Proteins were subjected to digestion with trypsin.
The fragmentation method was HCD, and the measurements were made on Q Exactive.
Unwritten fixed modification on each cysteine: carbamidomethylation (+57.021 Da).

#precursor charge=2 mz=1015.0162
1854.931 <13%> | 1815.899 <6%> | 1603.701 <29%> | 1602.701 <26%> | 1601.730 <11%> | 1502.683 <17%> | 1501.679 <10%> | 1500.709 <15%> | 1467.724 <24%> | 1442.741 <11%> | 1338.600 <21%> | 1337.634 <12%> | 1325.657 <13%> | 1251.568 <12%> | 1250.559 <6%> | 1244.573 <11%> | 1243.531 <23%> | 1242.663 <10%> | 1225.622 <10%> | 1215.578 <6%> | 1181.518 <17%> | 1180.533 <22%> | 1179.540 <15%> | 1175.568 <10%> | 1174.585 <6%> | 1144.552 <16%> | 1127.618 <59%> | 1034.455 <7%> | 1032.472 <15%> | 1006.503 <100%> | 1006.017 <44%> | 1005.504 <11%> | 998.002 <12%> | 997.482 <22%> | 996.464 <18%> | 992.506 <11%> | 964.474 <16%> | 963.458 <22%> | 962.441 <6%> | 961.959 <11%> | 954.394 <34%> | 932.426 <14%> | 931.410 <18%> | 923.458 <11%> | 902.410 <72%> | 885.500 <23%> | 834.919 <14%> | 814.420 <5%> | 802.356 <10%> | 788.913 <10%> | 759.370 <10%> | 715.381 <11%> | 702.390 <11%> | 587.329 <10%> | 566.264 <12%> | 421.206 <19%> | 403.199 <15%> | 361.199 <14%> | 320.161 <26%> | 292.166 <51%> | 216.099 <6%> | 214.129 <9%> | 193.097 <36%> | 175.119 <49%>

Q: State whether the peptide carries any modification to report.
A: No, none.

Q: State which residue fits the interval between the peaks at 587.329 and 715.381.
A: Observed difference: 128.052. Matching residue: glutamine (Q). Residue mass: 128.059.

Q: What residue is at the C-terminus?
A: R = arginine.

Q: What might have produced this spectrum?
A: GRFPSQNDLEAVQGNIQR
P(correct): 99%

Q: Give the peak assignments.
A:
m/z 175.119: y1
m/z 587.329: y5
m/z 715.381: y6
m/z 885.500: y8
m/z 1127.618: y10
m/z 1242.663: y11
m/z 834.919: y15 2+
m/z 1815.899: y16
m/z 214.129: b2
m/z 361.199: b3
m/z 902.410: b8
m/z 1144.552: b10
m/z 1215.578: b11
m/z 1854.931: b17
m/z 1225.622: y11-NH3
m/z 1467.724: y13-NH3
m/z 997.482: b9-H2O
m/z 1006.017: precursor-H2O 2+
m/z 1006.503: precursor-NH3 2+
m/z 216.099: int. SQ

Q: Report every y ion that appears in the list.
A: y1, y5, y6, y8, y10, y11, y15 and y16.

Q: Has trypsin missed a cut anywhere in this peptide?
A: Number missed: 1, directly after R2.